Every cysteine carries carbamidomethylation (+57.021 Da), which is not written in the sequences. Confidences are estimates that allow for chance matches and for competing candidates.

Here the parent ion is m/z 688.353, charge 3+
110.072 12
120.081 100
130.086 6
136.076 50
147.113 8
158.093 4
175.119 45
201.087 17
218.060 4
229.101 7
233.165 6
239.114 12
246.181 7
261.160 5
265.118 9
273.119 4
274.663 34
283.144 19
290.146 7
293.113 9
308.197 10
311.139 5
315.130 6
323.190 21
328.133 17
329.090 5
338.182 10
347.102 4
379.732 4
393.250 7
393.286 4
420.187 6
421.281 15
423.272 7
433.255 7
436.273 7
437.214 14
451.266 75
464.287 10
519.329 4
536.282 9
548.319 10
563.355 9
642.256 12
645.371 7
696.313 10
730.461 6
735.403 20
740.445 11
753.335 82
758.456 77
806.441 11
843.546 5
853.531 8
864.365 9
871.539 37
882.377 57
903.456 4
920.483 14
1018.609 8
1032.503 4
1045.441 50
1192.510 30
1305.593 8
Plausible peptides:
* HTVIPPLLFYEGCVFDR [99%]
PTMs: only the fixed ones
Monoisotopic mass: 2062.0346 Da
Explained intensity: 85%
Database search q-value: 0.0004
Protein match: Mucin-5AC (MUC5AC, P98088)
Organism: Homo sapiens
Precursor neutral mass: 2062.037 Da
Specificity: one end was not made by the enzyme
Fragment ions: {"110.07": "imm. H", "120.08": "imm. F", "136.08": "imm. Y", "158.09": "y1-NH3", "175.12": "y1", "218.06": "int GC", "233.17": "int LF-CO", "239.11": "b2", "261.16": "int LF", "265.12": "int YE-CO", "273.12": "y2-NH3", "274.66": "b5 2+", "283.14": "int FY-CO", "290.15": "y2", "293.11": "int YE", "308.20": "int IPP", "311.14": "int FY", "323.19": "b6 2+", "329.09": "int EGC-H2O", "338.18": "b3", "347.10": "int EGC", "379.73": "b7 2+", "420.19": "y3-NH3", "421.28": "int IPPL", "423.27": "a4", "433.26": "b4-H2O", "436.27": "b8 2+", "437.21": "y3", "451.27": "b4", "536.28": "y4", "548.32": "b5", "645.37": "b6", "696.31": "y5", "730.46": "a7", "740.45": "b7-H2O", "753.34": "y6", "758.46": "b7", "843.55": "a8", "853.53": "b8-H2O", "864.37": "y7-H2O", "871.54": "b8", "882.38": "y7", "1018.61": "b9", "1045.44": "y8", "1192.51": "y9", "1305.59": "y10"}

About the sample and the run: Species sampled: Homo sapiens. Recorded for this sample: material: sputum. Digestion was done with trypsin. Data acquired on Q Exactive HF.